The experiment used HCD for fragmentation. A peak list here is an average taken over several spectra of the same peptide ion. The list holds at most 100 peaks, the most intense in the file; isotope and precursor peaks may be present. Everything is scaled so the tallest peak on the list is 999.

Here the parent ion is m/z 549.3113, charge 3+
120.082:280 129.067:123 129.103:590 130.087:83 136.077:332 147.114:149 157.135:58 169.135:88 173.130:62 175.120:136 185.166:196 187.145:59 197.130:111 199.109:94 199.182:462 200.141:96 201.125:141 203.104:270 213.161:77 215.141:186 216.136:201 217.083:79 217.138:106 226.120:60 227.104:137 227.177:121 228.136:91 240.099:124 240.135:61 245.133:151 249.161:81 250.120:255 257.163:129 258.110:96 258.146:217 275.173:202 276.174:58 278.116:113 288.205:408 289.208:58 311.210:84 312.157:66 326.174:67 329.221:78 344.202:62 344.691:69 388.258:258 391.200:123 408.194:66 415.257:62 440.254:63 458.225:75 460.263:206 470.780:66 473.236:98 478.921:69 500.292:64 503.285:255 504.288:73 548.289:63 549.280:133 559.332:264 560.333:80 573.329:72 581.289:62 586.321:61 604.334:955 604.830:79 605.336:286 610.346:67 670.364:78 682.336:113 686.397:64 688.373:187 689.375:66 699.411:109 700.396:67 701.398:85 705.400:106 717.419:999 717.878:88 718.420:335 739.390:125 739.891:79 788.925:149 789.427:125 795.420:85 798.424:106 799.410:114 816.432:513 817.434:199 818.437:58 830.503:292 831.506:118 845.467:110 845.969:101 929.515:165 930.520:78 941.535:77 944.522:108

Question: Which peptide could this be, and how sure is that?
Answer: SKLMVEQILTDLQK
Assignment confidence: very strong, 99%

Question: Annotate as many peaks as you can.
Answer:
y_1 147.114
y_2 275.173
y_3 388.258
y_4 503.285
y_5 604.334
y_6 717.419
y_7 830.503
b_2 216.136
b_3 329.221
b_4 460.263
b_5 559.332
b_6 688.373
b_6++ 344.691
b_7 816.432
b_8 929.515
y_1-H2O 129.103
y_1-NH3 130.087
y_2-H2O 257.163
y_2-NH3 258.146
y_5-H2O 586.321
y_6-H2O 699.411
y_6-NH3 700.396
y_8-NH3 941.535
y_8-H2O++ 470.780
b_2-NH3 199.109
b_3-H2O 311.210
b_6-H2O 670.364
b_7-H2O 798.424
b_7-NH3 799.410
int(LT-CO) 187.145
int(LT-H2O) 197.130
int(IL-CO) 199.182
int(LT) 215.141
int(TD) 217.083
int(LM-CO) 217.138
int(IL) 227.177
int(EQ-H2O) 240.099
int(LM) 245.133
int(EQ) 258.110
int(LMV) 344.202
int(TDLQ) 458.225
y_2 M+1 276.174
y_4 M+1 504.288
b_5 M+1 560.333
y_5 M+1 605.336
b_6 M+1 689.375
y_6 M+1 718.420
b_7 M+1 817.434
b_7 M+2 818.437
y_7 M+1 831.506
b_8 M+1 930.520

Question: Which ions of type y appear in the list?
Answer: y1, y2, y3, y4, y5, y6 and y7.

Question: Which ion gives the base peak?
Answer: m/z: 717.419 | Ion: y_6 | Description: the last 6 residues (LTDLQK), charge 1+

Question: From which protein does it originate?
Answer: UDP-glucose 4-epimerase (galE, P09147), residues 152 to 165.

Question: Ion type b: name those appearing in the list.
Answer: b2, b3, b4, b5, b6, b7 and b8.